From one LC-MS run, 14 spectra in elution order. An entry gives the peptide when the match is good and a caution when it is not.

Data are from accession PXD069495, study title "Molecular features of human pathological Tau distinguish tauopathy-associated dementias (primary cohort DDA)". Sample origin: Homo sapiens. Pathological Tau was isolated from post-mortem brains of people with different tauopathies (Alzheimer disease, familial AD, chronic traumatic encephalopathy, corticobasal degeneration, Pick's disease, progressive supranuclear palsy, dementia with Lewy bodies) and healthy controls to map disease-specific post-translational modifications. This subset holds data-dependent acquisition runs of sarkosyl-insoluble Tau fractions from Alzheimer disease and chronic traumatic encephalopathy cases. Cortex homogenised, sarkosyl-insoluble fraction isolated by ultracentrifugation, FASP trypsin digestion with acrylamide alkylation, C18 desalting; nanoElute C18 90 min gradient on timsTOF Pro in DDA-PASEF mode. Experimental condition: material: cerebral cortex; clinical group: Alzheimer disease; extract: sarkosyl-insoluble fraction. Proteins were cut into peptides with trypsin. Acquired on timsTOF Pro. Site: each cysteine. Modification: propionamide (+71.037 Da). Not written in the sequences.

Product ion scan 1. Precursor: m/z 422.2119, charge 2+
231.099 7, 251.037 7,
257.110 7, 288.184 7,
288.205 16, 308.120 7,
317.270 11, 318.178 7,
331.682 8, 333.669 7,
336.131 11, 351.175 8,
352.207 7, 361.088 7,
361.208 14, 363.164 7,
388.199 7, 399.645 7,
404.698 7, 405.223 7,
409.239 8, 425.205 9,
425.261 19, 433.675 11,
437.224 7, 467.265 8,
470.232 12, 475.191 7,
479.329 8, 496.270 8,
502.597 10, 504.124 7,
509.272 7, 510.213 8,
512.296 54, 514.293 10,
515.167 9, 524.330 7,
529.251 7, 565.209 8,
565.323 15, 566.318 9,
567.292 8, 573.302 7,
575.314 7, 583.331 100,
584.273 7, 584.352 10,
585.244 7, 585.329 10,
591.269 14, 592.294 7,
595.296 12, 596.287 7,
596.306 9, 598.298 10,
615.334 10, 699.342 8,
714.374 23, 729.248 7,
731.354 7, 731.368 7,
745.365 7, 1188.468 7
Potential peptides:
1) EMASHLR - very high, 99%
Theoretical neutral mass: 842.4069 Da | Taxon: Homo sapiens | Termini: one end was not made by the enzyme | Residues whose order the peaks leave open: L6-R7
Assignments: 288.205 [y2], 425.261 [y3], 512.296 [y4], 583.331 [y5], 714.374 [y6], 565.323 [y5-H2O]

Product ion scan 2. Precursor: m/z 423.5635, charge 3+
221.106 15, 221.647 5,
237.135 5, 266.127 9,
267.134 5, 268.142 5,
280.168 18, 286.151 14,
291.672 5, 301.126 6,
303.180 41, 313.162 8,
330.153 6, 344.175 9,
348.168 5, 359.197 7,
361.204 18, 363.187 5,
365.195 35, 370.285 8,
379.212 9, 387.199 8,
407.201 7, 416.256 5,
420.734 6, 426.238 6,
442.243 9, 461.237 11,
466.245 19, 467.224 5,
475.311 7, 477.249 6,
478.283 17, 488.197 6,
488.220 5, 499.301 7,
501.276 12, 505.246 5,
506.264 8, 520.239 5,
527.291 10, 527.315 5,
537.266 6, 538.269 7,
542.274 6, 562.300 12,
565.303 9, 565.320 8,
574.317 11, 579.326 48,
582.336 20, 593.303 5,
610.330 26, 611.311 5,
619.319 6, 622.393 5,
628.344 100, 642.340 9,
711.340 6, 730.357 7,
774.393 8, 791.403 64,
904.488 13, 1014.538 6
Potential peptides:
1) VHQLYET(-h2o)IQR - moderate, 80%
2) VHQLYE(-h2o)TIQR - very low, 5%
The site of the modification is ambiguous.
Taxon: Homo sapiens
Assignments, taking the likeliest candidate: 303.180 [y2], 416.256 [y3], 499.301 [y4], 628.344 [y5], 791.403 [y6], 904.488 [y7], 237.135 [b2], 365.195 [b3], 478.283 [b4], 286.151 [y2-NH3], 610.330 [y5-H2O], 611.311 [y5-NH3], 774.393 [y6-NH3], 387.199 [y6-H2O²⁺], 1014.538 [y8-H2O], 348.168 [b3-NH3], 266.127 [int(HQ)], 379.212 [int(HQL)], 542.274 [int(HQLY)]

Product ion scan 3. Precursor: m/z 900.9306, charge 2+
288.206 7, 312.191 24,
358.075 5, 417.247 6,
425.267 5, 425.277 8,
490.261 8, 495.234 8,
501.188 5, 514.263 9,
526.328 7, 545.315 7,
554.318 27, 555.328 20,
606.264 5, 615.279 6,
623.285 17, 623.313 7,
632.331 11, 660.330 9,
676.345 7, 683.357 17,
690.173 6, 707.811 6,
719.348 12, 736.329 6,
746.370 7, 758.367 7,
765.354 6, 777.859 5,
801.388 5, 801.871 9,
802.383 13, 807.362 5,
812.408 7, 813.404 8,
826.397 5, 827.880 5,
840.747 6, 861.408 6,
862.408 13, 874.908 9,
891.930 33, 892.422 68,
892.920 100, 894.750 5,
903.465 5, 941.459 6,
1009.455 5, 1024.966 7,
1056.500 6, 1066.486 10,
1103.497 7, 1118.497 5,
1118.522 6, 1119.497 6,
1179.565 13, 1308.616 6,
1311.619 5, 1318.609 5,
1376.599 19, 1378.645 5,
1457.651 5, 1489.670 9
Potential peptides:
1) TPIIEEEQN(deam)NAANTQK - moderate, 80%
2) TPIIEEEQNN(deam)AANTQK - very low, 20%
The site of the modification is ambiguous.
Taxon: Homo sapiens
Assignments, taking the likeliest candidate: 490.261 [y4], 632.331 [y6], 746.370 [y7], 861.408 [y8], 495.234 [y9²⁺], 1118.497 [y10], 1376.599 [y12], 1489.670 [y13], 801.871 [y14²⁺], 312.191 [b3], 425.277 [b4], 554.318 [b5], 683.357 [b6], 812.408 [b7], 1311.619 [b12], 615.279 [y11-H2O²⁺], 736.329 [y13-H2O²⁺], 891.930 [prec-H2O²⁺], 892.422 [prec-NH3²⁺], 892.920 [prec-NH3²⁺ M+1], 1119.497 [y10 M+1]

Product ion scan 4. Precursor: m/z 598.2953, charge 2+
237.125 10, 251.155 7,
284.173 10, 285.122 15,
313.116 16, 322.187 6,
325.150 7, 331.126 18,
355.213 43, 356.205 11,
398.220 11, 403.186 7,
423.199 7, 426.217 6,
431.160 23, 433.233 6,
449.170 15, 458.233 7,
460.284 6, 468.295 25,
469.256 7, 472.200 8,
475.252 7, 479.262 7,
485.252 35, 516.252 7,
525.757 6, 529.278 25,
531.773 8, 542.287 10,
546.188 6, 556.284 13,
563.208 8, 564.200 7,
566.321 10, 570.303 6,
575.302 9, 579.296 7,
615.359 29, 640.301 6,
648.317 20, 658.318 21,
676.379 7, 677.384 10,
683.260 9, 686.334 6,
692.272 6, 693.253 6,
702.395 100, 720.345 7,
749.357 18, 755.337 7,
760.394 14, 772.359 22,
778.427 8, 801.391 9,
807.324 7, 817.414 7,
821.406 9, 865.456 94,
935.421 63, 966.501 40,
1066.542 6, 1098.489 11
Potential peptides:
1) DNTYSFIHAK - very high, 99%
Theoretical neutral mass: 1194.5669 Da | Taxon: Homo sapiens | Termini: one end was not made by the enzyme | Residues whose order the peaks leave open: D1-N2, H8-K10
Assignments: 355.213 [y3], 468.295 [y4], 615.359 [y5], 702.395 [y6], 865.456 [y7], 433.233 [y7²⁺], 966.501 [y8], 331.126 [b3], 475.252 [y8-NH3²⁺], 531.773 [y9-H2O²⁺], 313.116 [b3-H2O], 563.208 [b5-H2O], 564.200 [b5-NH3], 322.187 [int(IHA)], 398.220 [int(FIH)], 469.256 [int(FIHA)], 485.252 [int(SFIH)]

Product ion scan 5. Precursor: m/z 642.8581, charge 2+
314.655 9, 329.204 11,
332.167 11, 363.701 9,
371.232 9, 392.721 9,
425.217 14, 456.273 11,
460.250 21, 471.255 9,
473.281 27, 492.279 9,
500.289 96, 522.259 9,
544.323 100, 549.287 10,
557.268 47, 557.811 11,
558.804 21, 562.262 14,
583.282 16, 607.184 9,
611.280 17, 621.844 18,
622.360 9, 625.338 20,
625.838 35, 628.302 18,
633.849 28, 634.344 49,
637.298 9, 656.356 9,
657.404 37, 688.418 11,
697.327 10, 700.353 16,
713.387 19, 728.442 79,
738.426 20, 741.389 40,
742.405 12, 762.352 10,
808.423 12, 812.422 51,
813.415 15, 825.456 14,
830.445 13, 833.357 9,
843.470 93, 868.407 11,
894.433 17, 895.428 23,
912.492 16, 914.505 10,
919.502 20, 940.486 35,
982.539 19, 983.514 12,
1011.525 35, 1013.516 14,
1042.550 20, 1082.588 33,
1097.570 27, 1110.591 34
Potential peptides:
1) GIDRDAIAQAVR - very high, 99%
Theoretical neutral mass: 1283.6946 Da | Taxon: Homo sapiens | Termini: one end was not made by the enzyme | Residues whose order the peaks leave open: G1-I2
Assignments: 473.281 [y4], 544.323 [y5], 657.404 [y6], 329.204 [y6²⁺], 728.442 [y7], 843.470 [y8], 500.289 [y9²⁺], 557.811 [y10²⁺], 557.268 [b5], 628.302 [b6], 314.655 [b6²⁺], 741.389 [b7], 812.422 [b8], 940.486 [b9], 1011.525 [b10], 1110.591 [b11], 825.456 [y8-H2O], 982.539 [y9-NH3], 1097.570 [y10-NH3], 549.287 [y10-NH3²⁺], 425.217 [b4-NH3], 611.280 [b6-NH3], 912.492 [a9], 1082.588 [a11], 633.849 [prec-H2O²⁺], 634.344 [prec-NH3²⁺]

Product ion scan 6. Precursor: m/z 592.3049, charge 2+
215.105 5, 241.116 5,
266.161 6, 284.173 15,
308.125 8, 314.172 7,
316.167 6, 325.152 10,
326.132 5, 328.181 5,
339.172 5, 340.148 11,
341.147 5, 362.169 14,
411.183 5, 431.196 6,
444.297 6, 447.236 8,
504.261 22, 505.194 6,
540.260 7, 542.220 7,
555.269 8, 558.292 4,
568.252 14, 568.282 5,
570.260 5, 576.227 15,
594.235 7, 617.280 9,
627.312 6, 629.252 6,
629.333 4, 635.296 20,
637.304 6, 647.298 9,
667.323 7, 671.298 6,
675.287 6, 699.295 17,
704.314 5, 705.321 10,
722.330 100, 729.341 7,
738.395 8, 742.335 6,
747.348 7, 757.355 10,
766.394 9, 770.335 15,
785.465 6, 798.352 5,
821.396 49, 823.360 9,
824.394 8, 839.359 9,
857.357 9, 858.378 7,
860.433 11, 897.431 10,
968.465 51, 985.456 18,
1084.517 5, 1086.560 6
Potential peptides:
1) VVDLMAHMAS(-h2o)K - low, 60%
Assignments: 555.269 [y5], 757.355 [y7], 985.456 [y9], 1084.517 [y10], 314.172 [b3], 558.292 [b5], 629.333 [b6], 766.394 [b7], 897.431 [b8], 968.465 [b9], 738.395 [a7]

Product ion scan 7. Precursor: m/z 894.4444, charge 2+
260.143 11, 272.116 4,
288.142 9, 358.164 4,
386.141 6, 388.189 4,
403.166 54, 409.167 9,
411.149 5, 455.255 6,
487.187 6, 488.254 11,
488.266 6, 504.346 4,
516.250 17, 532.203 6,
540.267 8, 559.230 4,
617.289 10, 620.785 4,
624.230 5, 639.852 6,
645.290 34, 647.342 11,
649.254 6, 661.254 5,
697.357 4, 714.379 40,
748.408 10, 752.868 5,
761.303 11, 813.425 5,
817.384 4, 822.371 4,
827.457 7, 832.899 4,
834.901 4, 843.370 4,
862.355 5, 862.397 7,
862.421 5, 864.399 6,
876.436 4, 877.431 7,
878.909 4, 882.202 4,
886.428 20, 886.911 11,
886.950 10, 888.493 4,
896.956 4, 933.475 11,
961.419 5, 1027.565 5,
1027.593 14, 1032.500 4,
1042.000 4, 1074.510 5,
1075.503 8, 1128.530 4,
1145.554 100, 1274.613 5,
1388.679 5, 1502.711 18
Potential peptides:
1) CAYTNHTVLPEALER - moderate, 70%
Assignments: 714.379 [y6], 827.457 [y7], 1027.565 [y9], 639.852 [y11²⁺], 761.303 [b6], 862.355 [b7], 961.419 [b8], 1074.510 [b9], 697.357 [y6-NH3], 455.255 [y8-NH3²⁺]

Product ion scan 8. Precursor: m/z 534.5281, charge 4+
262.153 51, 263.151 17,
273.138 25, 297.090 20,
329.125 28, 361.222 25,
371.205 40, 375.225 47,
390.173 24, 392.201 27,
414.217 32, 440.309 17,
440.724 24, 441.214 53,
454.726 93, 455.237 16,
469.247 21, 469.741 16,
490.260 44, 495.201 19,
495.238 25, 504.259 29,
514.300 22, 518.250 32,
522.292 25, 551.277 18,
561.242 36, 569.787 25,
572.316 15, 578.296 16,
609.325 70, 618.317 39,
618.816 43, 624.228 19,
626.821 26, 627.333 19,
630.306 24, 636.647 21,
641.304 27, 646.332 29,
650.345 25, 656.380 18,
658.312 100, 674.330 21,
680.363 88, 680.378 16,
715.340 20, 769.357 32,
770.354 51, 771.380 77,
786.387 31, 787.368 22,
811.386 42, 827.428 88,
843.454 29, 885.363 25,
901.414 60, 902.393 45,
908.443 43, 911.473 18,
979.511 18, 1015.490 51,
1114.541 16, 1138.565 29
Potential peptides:
1) IPPYHYIHVLDQNSN(-nh3)VSR - very low, 25%
2) IPPYHYIHVLDQN(-nh3)SNVSR - very low, 10%
The site of the modification is ambiguous.
Assignments, taking the likeliest candidate: 262.153 [y2], 361.222 [y3], 273.138 [y5²⁺], 787.368 [y7], 902.393 [y8], 1015.490 [y9], 1114.541 [y10], 771.380 [b6], 441.214 [y4-NH3], 641.304 [y6-H2O], 769.357 [y7-H2O], 770.354 [y7-NH3], 885.363 [y8-NH3], 674.330 [y12-NH3²⁺], 414.217 [int(HYI)], 495.238 [int(PPYH)], 551.277 [int(HYIH)], 561.242 [int(PYHY)], 811.386 [int(PYHYIH)]

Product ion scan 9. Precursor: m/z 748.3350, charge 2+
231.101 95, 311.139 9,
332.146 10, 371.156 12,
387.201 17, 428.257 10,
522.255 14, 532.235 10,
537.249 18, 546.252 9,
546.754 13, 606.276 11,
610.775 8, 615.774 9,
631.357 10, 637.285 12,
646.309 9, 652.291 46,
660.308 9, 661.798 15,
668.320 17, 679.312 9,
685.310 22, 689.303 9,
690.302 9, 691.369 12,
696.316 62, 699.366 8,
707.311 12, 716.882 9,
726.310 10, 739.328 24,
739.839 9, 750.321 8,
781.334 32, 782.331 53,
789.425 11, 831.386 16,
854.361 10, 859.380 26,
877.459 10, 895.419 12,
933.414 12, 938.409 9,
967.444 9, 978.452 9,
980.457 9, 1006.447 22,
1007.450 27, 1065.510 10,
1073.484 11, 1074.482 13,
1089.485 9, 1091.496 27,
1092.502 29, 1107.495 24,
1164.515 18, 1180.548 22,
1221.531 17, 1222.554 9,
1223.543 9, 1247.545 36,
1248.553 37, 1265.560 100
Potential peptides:
1) SSPCIHYFTGTPD - very high, 99%
Theoretical neutral mass: 1494.6449 Da | Taxon: Homo sapiens | Termini: one end was not made by the enzyme | Residues whose order the peaks leave open: S1-H6, P12-D13
Assignments: 231.101 [y2], 332.146 [y3], 637.285 [y6], 696.316 [b6], 859.380 [b7], 1006.447 [b8], 1107.495 [b9], 1164.515 [b10], 1265.560 [b11], 371.156 [y4-H2O], 782.331 [y7-H2O], 652.291 [y11-H2O²⁺], 1089.485 [b9-H2O], 1247.545 [b11-H2O], 668.320 [a6], 831.386 [a7], 978.452 [a8], 739.328 [prec-H2O²⁺], 311.139 [int(YF)], 685.310 [int(PCIHY)], 1007.450 [b8 M+1], 1248.553 [b11-H2O M+1]

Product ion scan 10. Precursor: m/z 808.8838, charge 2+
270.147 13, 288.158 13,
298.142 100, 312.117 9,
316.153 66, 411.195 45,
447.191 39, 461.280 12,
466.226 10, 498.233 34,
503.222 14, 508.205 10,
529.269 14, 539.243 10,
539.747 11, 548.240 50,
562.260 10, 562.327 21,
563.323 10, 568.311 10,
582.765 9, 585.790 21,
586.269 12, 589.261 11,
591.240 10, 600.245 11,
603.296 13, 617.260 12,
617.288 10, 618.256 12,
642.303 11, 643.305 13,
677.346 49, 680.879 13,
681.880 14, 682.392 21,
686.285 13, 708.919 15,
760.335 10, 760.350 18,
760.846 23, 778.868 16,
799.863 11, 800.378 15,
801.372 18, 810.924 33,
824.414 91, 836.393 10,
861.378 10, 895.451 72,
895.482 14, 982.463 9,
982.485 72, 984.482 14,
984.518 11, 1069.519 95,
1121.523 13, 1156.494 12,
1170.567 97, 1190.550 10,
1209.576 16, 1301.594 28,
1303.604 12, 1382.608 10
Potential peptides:
1) DSLMTSSAFDTSQVK - very high, 99%
Theoretical neutral mass: 1615.7400 Da | Taxon: Homo sapiens | Termini: one end was not made by the enzyme | Residues whose order the peaks leave open: D1-L3, S12-K15
Assignments: 461.280 [y4], 562.327 [y5], 677.346 [y6], 824.414 [y7], 895.451 [y8], 982.485 [y9], 1069.519 [y10], 1170.567 [y11], 585.790 [y11²⁺], 1301.594 [y12], 316.153 [b3], 447.191 [b4], 548.240 [b5], 1156.494 [b11], 642.303 [y12-H2O²⁺], 298.142 [b3-H2O], 617.260 [b6-H2O], 288.158 [a3], 799.863 [prec-H2O²⁺], 800.378 [prec-NH3²⁺]

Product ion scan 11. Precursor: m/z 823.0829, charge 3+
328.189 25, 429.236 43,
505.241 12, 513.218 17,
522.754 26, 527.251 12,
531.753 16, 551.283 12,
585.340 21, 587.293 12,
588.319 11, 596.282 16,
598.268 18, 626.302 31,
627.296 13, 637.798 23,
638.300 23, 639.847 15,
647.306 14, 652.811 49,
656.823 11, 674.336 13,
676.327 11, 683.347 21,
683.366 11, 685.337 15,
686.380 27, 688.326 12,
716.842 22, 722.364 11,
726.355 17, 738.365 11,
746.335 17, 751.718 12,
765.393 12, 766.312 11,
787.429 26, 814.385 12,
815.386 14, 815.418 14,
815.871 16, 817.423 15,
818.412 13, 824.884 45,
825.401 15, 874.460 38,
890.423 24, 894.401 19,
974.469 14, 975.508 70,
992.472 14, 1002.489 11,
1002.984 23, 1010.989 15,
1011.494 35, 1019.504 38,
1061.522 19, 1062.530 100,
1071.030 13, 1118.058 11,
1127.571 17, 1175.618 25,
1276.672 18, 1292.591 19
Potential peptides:
1) DVLTST(-h2o)YGATAETLSTSTTTHVTK - very low, 10%
2) DVLTS(-h2o)TYGATAETLSTSTTTHVTK - very low, 10%
3) DVLTSTYGAT(-h2o)AETLSTSTTTHVTK - very low, 10%
The site of the modification is ambiguous.
Assignments, taking the likeliest candidate: 585.340 [y5], 686.380 [y6], 787.429 [y7], 874.460 [y8], 975.508 [y9], 1175.618 [y11], 588.319 [y11²⁺], 1276.672 [y12], 328.189 [b3], 429.236 [b4], 890.423 [b9], 1062.530 [b11], 1292.591 [b13], 1010.989 [y20-H2O²⁺], 1011.494 [y20-NH3²⁺], 1061.522 [y21-H2O²⁺], 1118.058 [y22-H2O²⁺]

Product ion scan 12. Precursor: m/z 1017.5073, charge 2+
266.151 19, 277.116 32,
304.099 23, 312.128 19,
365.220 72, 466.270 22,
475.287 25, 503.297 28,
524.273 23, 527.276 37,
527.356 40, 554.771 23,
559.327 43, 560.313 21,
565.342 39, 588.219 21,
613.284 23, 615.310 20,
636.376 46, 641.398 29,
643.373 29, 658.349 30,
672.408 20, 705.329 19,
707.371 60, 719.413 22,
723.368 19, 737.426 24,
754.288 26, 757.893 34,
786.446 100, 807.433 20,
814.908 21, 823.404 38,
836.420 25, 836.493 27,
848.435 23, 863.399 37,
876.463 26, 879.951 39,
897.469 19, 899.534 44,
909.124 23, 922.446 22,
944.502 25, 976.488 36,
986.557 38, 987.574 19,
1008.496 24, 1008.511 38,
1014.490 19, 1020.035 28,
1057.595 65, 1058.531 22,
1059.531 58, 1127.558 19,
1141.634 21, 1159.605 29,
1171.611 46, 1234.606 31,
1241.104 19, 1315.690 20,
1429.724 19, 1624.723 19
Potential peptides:
1) FELLGCELN(deam)GCANPLGLK - very low, 35%
2) FELLGCELNGCAN(deam)PLGLK - very low, 5%
The site of the modification is ambiguous.
Assignments, taking the likeliest candidate: 527.356 [y5], 641.398 [y6], 1058.531 [y10], 1171.611 [y11], 277.116 [b2], 560.313 [b5], 863.399 [b7], 976.488 [b8], 1008.496 [prec-H2O²⁺]

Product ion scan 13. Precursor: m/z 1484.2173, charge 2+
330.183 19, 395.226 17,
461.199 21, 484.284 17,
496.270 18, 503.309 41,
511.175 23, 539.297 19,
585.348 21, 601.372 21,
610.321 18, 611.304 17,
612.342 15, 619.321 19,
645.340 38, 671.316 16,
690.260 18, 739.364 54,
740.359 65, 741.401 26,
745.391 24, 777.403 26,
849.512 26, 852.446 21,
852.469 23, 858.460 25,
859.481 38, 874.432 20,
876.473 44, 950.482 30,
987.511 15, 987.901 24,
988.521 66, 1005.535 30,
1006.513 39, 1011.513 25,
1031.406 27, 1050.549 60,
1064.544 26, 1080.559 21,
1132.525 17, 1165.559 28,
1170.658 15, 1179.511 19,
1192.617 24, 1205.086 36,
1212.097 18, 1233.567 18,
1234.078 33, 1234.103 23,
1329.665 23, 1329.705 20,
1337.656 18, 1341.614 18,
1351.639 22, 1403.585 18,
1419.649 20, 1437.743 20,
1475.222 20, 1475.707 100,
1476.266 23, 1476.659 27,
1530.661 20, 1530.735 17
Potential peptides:
1) SSLTIQFVEGQFVDSYDPTIENTFTK isolated at M+1 - low, 55%
2) SSLTIQFVEGQ(deam)FVDSYDPTIENTFTK - very low, 30%
The extra dalton could be deamidation or an isotope peak.
Taxon: Homo sapiens
Assignments, taking the likeliest candidate: 395.226 [y3], 496.270 [y4], 610.321 [y5], 739.364 [y6], 852.446 [y7], 1050.549 [y9], 1165.559 [y10], 1530.661 [y13], 777.403 [b7], 876.473 [b8], 1005.535 [b9], 1337.656 [b12], 484.284 [b5-H2O], 612.342 [b6-H2O], 858.460 [b8-H2O], 987.511 [b9-H2O], 1475.222 [prec-NH3²⁺], 988.521 [b9-H2O M+1]

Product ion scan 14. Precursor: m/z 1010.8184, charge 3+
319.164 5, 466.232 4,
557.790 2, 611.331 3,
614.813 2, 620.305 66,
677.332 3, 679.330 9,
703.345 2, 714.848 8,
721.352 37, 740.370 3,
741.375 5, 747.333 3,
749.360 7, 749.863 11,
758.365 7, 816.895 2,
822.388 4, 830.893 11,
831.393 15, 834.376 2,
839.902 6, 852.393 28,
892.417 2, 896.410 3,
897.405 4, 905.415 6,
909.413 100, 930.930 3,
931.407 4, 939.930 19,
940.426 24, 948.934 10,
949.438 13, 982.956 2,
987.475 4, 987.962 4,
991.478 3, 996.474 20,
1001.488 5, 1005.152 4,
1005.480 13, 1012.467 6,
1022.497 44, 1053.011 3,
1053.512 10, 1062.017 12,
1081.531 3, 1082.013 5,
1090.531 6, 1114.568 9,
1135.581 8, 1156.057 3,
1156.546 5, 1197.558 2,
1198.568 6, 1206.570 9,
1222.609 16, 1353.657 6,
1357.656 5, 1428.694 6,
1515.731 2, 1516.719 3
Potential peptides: unidentified